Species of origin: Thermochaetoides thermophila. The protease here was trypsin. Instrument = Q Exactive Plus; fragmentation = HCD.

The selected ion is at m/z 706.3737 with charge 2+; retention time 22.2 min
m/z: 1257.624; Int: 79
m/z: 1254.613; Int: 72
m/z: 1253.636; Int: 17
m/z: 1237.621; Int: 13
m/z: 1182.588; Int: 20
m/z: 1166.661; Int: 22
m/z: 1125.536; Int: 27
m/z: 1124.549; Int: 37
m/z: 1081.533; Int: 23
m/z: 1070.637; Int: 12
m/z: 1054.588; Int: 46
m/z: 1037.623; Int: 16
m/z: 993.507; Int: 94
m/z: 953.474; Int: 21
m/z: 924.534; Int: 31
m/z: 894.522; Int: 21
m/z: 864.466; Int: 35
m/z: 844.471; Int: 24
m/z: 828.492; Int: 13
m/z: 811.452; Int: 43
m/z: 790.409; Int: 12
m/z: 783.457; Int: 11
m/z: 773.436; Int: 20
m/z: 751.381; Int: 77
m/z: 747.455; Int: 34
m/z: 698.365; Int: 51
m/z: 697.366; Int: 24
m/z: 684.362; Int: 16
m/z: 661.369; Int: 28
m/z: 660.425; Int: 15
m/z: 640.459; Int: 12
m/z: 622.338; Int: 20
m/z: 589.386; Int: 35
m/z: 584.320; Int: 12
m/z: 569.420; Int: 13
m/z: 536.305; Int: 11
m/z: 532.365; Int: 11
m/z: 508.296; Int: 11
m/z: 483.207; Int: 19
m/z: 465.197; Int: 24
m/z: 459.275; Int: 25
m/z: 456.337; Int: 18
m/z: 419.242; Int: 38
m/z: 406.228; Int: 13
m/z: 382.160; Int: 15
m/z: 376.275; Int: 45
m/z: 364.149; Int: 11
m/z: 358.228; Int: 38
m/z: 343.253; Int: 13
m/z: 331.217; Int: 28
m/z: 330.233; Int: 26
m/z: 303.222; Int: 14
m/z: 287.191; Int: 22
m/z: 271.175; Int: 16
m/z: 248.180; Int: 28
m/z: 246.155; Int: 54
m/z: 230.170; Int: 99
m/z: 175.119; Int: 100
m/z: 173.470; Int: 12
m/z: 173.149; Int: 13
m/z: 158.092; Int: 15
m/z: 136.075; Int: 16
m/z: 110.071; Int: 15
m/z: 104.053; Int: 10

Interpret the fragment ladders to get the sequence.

The precursor's neutral mass is 1410.733 Da, given m/z 706.3737 and charge 2+.

y series (read from the C-terminus; start 19.018, water plus a proton):
y1 175.119: +156.101 = R
y3 419.242: +244.123 = possibly F + P, or L/I + M (order not shown)
y5 661.369: +242.127 = possibly E + L/I (order not shown)
y6 790.409: +129.040 = E
y7 953.474: +163.065 = Y
y8 1081.533: +128.059 = Q
From: last y ion; to: whole peptide (MH+); difference: 330.21 = T with the terminal +229.16

b ladder, starting at 1.007 for a proton, read from the N-terminus:
b1 331.217: +330.210 = T with the terminal +229.16
b2 459.275: +128.058 = Q
b3 622.338: +163.063 = Y
b4 751.381: +129.043 = E
b5 864.466: +113.085 = L/I
b6 993.507: +129.041 = E
b7 1124.549: +131.042 = M
b8 1237.621: +113.072 = L/I
From the last b ion to the whole peptide (MH+ - H2O): 156.11 = R

The match is the peptide [TMT6plex]-TQYEIEMIR. Its calculated mass is 1410.738 Da. The masses do not tell L from I, so that choice is not read from the ladders.

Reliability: very strong, 99%
Fragment annotation: 175.119 -> y1, 419.242 -> y3, 661.369 -> y5, 790.409 -> y6, 953.474 -> y7, 1081.533 -> y8, 331.217 -> b1, 459.275 -> b2, 622.338 -> b3, 751.381 -> b4, 864.466 -> b5, 993.507 -> b6, 1124.549 -> b7, 1237.621 -> b8, 158.092 -> y1-NH3, 271.175 -> y2-NH3, 303.222 -> a1, 697.366 -> prec-H2O 2+, 104.053 -> immonium M, 136.075 -> immonium Y, 230.170 -> tag ion